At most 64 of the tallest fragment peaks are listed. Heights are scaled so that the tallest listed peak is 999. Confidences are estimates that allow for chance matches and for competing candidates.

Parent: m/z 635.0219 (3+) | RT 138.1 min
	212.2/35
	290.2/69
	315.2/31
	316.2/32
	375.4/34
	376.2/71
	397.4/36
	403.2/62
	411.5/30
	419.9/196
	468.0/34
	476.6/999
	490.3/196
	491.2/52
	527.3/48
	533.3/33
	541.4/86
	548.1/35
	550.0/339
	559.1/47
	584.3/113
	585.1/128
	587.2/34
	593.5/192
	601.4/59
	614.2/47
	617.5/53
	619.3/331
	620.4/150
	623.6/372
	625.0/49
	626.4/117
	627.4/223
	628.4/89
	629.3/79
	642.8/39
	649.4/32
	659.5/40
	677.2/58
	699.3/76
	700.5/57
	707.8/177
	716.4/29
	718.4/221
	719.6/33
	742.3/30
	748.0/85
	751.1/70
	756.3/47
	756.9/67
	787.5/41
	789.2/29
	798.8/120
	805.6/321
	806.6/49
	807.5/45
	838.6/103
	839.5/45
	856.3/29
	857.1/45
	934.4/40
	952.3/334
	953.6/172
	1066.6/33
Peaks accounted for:
290.2 y2 +DR
490.3 y4 +SI
619.3 y5 +E
718.4 y6 +V
805.6 y7 +S
952.3 y8 +F
533.3 y9++ +L
627.4 b4
838.6 b6 +PN
419.9 b6++
550.0 b8++ +LF
593.5 b9++ +S
642.8 b10++ +V
707.8 b11++ +E
751.1 b12++ +S
601.4 y5-H2O
584.3 b9-H2O++
315.2 a1
476.6 b7++ or y8++
491.2 y4 isotope
620.4 y5 isotope
628.4 b4 isotope
806.6 y7 isotope
839.5 b6 isotope
Call: [TMT6plex]-IGLNPNLFSVESIDR
Conf.: 99%
Could also be: n/a
Formula: C82[13C]4H140N21[15N]O26
Precursor error: +1.3 ppm
Bonds covered: 9 of 14
Source protein: Xaa-Pro aminopeptidase 1 (PAPYR_6459, A0ABQ8UF95)
Taxon: Paratrimastix pyriformis
Measured neutral mass: 1902.044 Da

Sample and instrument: This sample is of Paratrimastix pyriformis origin. Recorded for this sample: material: cells; tmt channels: differential centrifugation subcellular fractions (LOPIT). The digest was prepared with trypsin. Precursors were fragmented using CID; instrument: Orbitrap Fusion. MS2 resolution: low (0.5 m/z tolerance).